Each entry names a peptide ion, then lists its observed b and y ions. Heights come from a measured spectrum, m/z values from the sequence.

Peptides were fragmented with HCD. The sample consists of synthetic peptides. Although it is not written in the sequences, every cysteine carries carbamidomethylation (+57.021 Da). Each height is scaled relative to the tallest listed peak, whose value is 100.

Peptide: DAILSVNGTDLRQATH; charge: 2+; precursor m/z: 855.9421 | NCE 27
156.077 [68] y1 | 187.071 [13] b2 | 257.124 [26] y2 | 300.155 [100] b3
328.162 [8] y3 | 413.239 [32] b4 | 456.220 [6] y4 | 500.271 [19] b5
556.776 [11] y10^2 | 599.340 [6] b6 | 606.310 [15] y11^2 | 612.321 [14] y5
649.826 [41] y12^2 | 706.368 [68] y13^2 | 713.383 [3] b7 | 725.405 [28] y6
762.910 [25] y14^2 | 770.404 [4] b8 | 798.429 [17] y15^2 | 840.432 [11] y7
941.480 [10] y8 | 986.479 [2] b10 | 998.501 [36] y9 | 1112.544 [69] y10
1211.613 [25] y11 | 1255.664 [5] b12 | 1298.645 [41] y12 | 1383.723 [3] b13
1411.729 [13] y13 | 1454.760 [5] b14 | 1555.807 [4] b15

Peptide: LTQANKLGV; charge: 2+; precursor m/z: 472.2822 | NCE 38
118.086 [64] y1 | 175.108 [86] y2 | 215.139 [100] b2 | 288.192 [19] y3
343.198 [15] b3 | 365.216 [5] y7^2 | 413.743 [6] b8^2 | 416.287 [90] y4
530.330 [55] y5 | 601.367 [100] y6 | 656.373 [33] b6 | 729.425 [19] y7
830.473 [13] y8

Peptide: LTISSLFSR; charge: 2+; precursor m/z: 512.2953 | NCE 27
175.119 [2] y1 | 215.139 [56] b2 | 262.151 [4] y2 | 328.223 [1] b3
405.229 [11] y7^2 | 409.219 [14] y3 | 415.255 [5] b4 | 455.753 [3] y8^2
522.303 [12] y4 | 609.336 [34] y5 | 696.367 [100] y6 | 809.452 [88] y7
910.499 [21] y8

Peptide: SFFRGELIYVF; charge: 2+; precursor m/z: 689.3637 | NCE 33
166.086 [26] y1 | 265.155 [26] y2 | 419.216 [4] b7^2 | 428.218 [2] y3
475.758 [3] b8^2 | 538.277 [4] b4 | 557.290 [2] b9^2 | 724.341 [13] b6
837.425 [44] b7 | 950.509 [100] b8 | 1113.573 [82] b9 | 1143.620 [1] y9
1212.641 [8] b10

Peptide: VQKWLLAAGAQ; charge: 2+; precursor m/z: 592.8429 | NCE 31
147.076 [100] y1 | 218.114 [29] y2 | 228.134 [24] b2 | 275.135 [20] y3
346.172 [24] y4 | 356.229 [7] b3 | 417.209 [16] y5 | 484.290 [7] b9^2
530.293 [14] y6 | 542.309 [8] b4 | 543.309 [3] y10^2 | 643.377 [3] y7
655.393 [13] b5 | 768.477 [19] b6 | 829.457 [2] y8 | 839.514 [13] b7
910.551 [11] b8 | 957.552 [18] y9 | 967.572 [10] b9 | 1038.609 [10] b10

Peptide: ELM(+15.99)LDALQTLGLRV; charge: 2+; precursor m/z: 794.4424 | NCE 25
243.134 [8] b2 | 274.187 [45] y2 | 387.271 [14] y3 | 390.169 [45] b3
444.293 [100] y4 | 503.253 [11] b4 | 557.377 [33] y5 | 599.861 [1] y11^2
618.280 [12] b5 | 658.425 [60] y6 | 673.379 [35] y12^2 | 689.317 [23] b6
729.921 [4] y13^2 | 735.903 [16] b13^2 | 786.483 [79] y7 | 802.401 [18] b7
899.567 [54] y8 | 930.460 [9] b8 | 970.604 [52] y9 | 1031.508 [7] b9
1085.631 [66] y10 | 1144.592 [4] b10 | 1198.715 [45] y11 | 1201.613 [3] b11
1314.697 [3] b12 | 1345.751 [7] y12

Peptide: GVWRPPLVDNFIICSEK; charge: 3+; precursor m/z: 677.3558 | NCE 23
147.113 [3] y1 | 157.097 [15] b2 | 276.155 [2] y2 | 298.669 [3] b5^2
318.655 [3] y5^2 | 343.176 [3] b3 | 347.195 [5] b6^2 | 363.187 [10] y3
375.197 [7] y6^2 | 403.737 [9] b7^2 | 448.731 [6] y7^2 | 453.271 [22] b8^2
499.278 [23] b4 | 505.752 [5] y8^2 | 510.785 [9] b9^2 | 523.218 [29] y4
567.806 [32] b10^2 | 612.800 [4] y10^2 | 636.302 [100] y5 | 641.341 [75] b11^2
697.883 [18] b12^2 | 749.386 [92] y6 | 754.425 [5] b13^2 | 766.395 [15] y13^2
806.467 [32] b7 | 834.440 [3] b14^2 | 844.445 [7] y14^2 | 896.455 [23] y7
905.536 [24] b8 | 937.485 [48] y15^2 | 1010.498 [12] y8 | 1020.562 [14] b9
1125.525 [19] y9 | 1134.605 [16] b10 | 1224.593 [4] y10 | 1281.674 [7] b11

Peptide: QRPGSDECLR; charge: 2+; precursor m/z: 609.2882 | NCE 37
175.119 [35] y1 | 285.167 [37] b2 | 448.234 [15] y3 | 467.208 [17] y8^2
577.276 [34] y4 | 641.300 [28] b6 | 692.303 [6] y5 | 770.343 [12] b7
836.357 [11] y7 | 933.409 [100] y8

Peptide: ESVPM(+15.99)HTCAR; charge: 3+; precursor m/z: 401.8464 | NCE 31
175.119 [4] y1 | 217.082 [4] b2 | 246.156 [4] y2 | 254.121 [3] y4^2
322.650 [27] y5^2 | 396.168 [25] y6^2 | 406.187 [12] y3 | 413.203 [23] b4
444.694 [100] y7^2 | 494.229 [4] y8^2 | 507.234 [32] y4 | 644.293 [60] y5
791.329 [7] y6 | 888.381 [2] y7